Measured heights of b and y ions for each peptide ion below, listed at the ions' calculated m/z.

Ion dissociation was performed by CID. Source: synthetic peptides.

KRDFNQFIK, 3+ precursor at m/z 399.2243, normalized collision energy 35
147.113:769 <y1>
200.619:231 <b3^2+>
260.197:308 <y2>
268.166:154 <y4^2+>
285.203:154 <b2>
331.174:539 <b5^2+>
407.265:692 <y3>
456.235:154 <y7^2+>
468.738:461 <b7^2+>
525.280:1000 <b8^2+>
534.285:846 <y8^2+>
535.324:769 <y4>
547.299:154 <b4>
649.367:231 <y5>
661.342:77 <b5>
796.435:77 <y6>

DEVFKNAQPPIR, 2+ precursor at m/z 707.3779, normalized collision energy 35
245.077:190 <b2>
344.145:200 <b3>
385.256:40 <y3>
462.275:100 <y8^2+>
466.727:10 <b8^2+>
482.309:960 <y4>
491.214:70 <b4>
535.809:220 <y9^2+>
585.343:260 <y10^2+>
610.367:210 <y5>
619.309:20 <b5>
620.322:10 <b11^2+>
649.864:410 <y11^2+>
681.404:360 <y6>
733.352:80 <b6>
795.447:1000 <y7>
804.389:70 <b7>
923.542:360 <y8>
932.447:190 <b8>
1029.500:10 <b9>
1070.611:200 <y9>
1169.679:10 <y10>
1239.637:40 <b11>

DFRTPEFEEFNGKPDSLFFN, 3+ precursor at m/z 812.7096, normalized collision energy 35
263.103:10 <b2>
280.129:60 <y2>
427.198:40 <y3>
520.251:10 <b4>
576.254:20 <b9^2+>
627.314:10 <y5>
643.314:10 <y11^2+>
649.788:50 <b10^2+>
706.810:40 <b11^2+>
707.836:60 <y12^2+>
735.320:10 <b12^2+>
746.347:40 <b6>
772.357:10 <y13^2+>
799.368:50 <b13^2+>
839.393:90 <y7>
893.415:20 <b7>
905.408:40 <b15^2+>
948.924:50 <b16^2+>
967.488:10 <y8>
1005.466:410 <b17^2+>
1022.458:30 <b8>
1024.510:40 <y9>
1079.000:1000 <b18^2+>
1087.513:10 <y18^2+>
1138.553:20 <y10>
1151.500:30 <b9>
1152.534:460 <b19^2+>
1298.569:10 <b10>
1412.612:10 <b11>

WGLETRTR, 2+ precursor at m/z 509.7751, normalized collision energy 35
175.119:357 <y1>
244.108:714 <b2>
267.161:714 <y4^2+>
276.167:428 <y2>
331.683:107 <y5^2+>
357.192:286 <b3>
372.195:36 <b6^2+>
388.225:428 <y6^2+>
416.735:714 <y7^2+>
432.268:143 <y3>
486.235:393 <b4>
533.315:1000 <y4>
662.358:322 <y5>
743.383:322 <b6>
775.442:143 <y6>
832.464:214 <y7>
844.431:393 <b7>

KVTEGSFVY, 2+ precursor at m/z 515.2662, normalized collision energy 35
182.081:340 <y1>
228.171:20 <b2>
281.150:70 <y2>
329.218:30 <b3>
375.195:20 <b7^2+>
424.729:160 <b8^2+>
428.218:40 <y3>
458.261:80 <b4>
572.271:30 <y5>
602.314:60 <b6>
701.314:30 <y6>
749.383:190 <b7>
802.362:30 <y7>
848.451:1000 <b8>

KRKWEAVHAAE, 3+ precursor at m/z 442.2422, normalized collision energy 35
148.060:130 <y1>
219.098:120 <y2>
290.135:30 <y3>
300.192:10 <b4^2+>
363.674:130 <y7^2+>
364.714:90 <b5^2+>
400.232:30 <b6^2+>
413.298:30 <b3>
427.194:60 <y4>
449.767:50 <b7^2+>
456.714:10 <y8^2+>
518.296:1000 <b8^2+>
520.762:20 <y9^2+>
526.262:20 <y5>
553.815:500 <b9^2+>
589.333:550 <b10^2+>
597.299:40 <y6>
598.812:70 <y10^2+>
599.378:20 <b4>
726.342:10 <y7>
898.526:10 <b7>

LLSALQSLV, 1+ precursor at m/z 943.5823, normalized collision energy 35
314.207:10 <b3>
385.245:30 <b4>
446.261:50 <y4>
498.329:70 <b5>
559.345:30 <y5>
626.387:210 <b6>
630.382:10 <y6>
713.419:360 <b7>
717.414:40 <y7>
826.503:1000 <b8>

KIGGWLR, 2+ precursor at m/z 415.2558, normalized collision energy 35
175.119:30 <y1>
242.186:50 <b2>
288.203:10 <y2>
351.208:20 <y6^2+>
356.229:20 <b4>
474.282:20 <y3>
531.304:40 <y4>
588.325:1000 <y5>
655.393:30 <b6>
701.409:720 <y6>

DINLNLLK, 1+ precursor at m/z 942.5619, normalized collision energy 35
343.161:130 <b3>
373.281:70 <y3>
456.245:200 <b4>
487.324:170 <y4>
570.288:190 <b5>
600.408:100 <y5>
683.372:1000 <b6>
714.451:190 <y6>
796.456:290 <b7>
827.535:380 <y7>

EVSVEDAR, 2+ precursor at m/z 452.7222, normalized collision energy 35
175.119:30 <y1>
229.118:80 <b2>
246.156:120 <y2>
295.151:20 <y5^2+>
316.150:30 <b3>
338.667:260 <y6^2+>
361.183:280 <y3>
490.226:1000 <y4>
589.294:90 <y5>
659.288:40 <b6>
676.326:280 <y6>

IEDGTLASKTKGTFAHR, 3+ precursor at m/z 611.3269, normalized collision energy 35
243.134:70 <b2>
358.161:30 <b3>
383.215:10 <y3>
459.251:20 <y8^2+>
516.230:20 <b5>
523.299:20 <y9^2+>
530.283:150 <y4>
566.815:60 <y10^2+>
572.814:20 <b11^2+>
601.325:20 <b12^2+>
602.333:60 <y11^2+>
629.314:10 <b6>
631.331:10 <y5>
658.875:60 <y12^2+>
688.353:90 <y6>
700.351:10 <b7>
709.399:40 <y13^2+>
737.910:200 <y14^2+>
760.901:20 <b15^2+>
787.383:40 <b8>
795.423:1000 <y15^2+>
816.448:20 <y7>
829.431:50 <b16^2+>
859.945:280 <y16^2+>
917.495:10 <y8>

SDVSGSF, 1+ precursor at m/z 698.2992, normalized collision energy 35
253.118:30 <y2>
302.135:40 <b3>
310.140:20 <y3>
389.167:170 <b4>
397.172:270 <y4>
446.188:180 <b5>
496.240:170 <y5>
533.220:1000 <b6>

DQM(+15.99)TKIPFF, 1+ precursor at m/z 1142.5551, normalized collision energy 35
391.128:30 <b3>
492.176:70 <b4>
523.292:10 <y4>
620.271:150 <b5>
651.386:200 <y5>
733.355:1000 <b6>
830.408:10 <b7>
977.476:120 <b8>
1027.528:80 <y8>

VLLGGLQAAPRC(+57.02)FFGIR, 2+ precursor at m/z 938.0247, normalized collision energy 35
326.244:42 <b3>
345.224:83 <y3>
383.265:42 <b4>
440.287:146 <b5>
492.293:188 <y4>
526.777:125 <y8^2+>
538.832:42 <b11^2+>
553.371:146 <b6>
562.295:104 <y9^2+>
597.814:208 <y10^2+>
618.848:42 <b12^2+>
639.361:312 <y5>
661.843:146 <y11^2+>
681.429:125 <b7>
692.382:417 <b13^2+>
718.385:83 <y12^2+>
746.896:146 <y13^2+>
752.466:208 <b8>
765.916:125 <b14^2+>
775.406:312 <y14^2+>
794.427:62 <b15^2+>
799.392:500 <y6>
823.504:333 <b9>
831.948:438 <y15^2+>
850.969:188 <b16^2+>
888.491:312 <y16^2+>
920.556:1000 <b10>
955.493:42 <y7>
1052.546:271 <y8>
1076.657:271 <b11>
1123.583:104 <y9>
1194.620:125 <y10>
1236.688:146 <b12>
1322.679:62 <y11>
1383.757:146 <b13>
1435.763:42 <y12>
1530.825:229 <b14>
1549.806:42 <y14>
1587.846:125 <b15>
1700.931:729 <b16>